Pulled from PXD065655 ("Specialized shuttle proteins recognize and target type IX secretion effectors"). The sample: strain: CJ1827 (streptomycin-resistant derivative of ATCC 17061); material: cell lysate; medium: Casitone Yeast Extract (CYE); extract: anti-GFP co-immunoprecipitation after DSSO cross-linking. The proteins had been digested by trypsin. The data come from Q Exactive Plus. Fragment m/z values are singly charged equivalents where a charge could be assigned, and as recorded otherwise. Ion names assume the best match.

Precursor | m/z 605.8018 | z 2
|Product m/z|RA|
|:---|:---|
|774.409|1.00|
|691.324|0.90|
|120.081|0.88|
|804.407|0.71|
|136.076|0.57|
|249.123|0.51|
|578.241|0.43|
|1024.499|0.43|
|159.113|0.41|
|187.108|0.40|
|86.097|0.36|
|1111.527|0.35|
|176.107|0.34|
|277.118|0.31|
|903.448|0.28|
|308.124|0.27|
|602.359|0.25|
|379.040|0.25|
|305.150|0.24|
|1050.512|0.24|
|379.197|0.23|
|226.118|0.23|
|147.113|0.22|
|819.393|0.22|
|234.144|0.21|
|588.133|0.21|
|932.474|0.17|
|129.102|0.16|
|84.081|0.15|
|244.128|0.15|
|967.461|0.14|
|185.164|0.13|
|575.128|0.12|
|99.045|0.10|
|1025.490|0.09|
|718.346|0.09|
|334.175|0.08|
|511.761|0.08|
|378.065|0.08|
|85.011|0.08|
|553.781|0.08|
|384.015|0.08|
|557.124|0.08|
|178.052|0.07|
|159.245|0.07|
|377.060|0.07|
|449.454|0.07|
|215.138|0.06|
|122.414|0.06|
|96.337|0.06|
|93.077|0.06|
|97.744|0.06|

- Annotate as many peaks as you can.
  y1 +K (147.113); y2 +S (234.144); y5 +NDD (578.241); y6 +I (691.324); y7 +I (804.407); y8 +Y (967.461); y9 +G (1024.499); y10 +S (1111.527); b2 +VS (187.108); b3 +G (244.128); y1-H2O (129.102); b3-H2O (226.118); a2 (159.113); int. SGY (308.124); int. GYI (334.175); Imm-K-NH3 (84.081); Imm-L/I (86.097); Imm-Y (136.076)

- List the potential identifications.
  VSGYIINDDSK, 0.99

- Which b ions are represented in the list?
  b2 and b3.

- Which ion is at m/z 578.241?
  The signal at m/z 578.241 corresponds to y5, namely the last 5 residues (NDDSK), charge 1+.

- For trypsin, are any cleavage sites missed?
  No.

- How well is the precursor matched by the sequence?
  Using the theoretical m/z of 605.8011, one obtains an error of +1.1 ppm.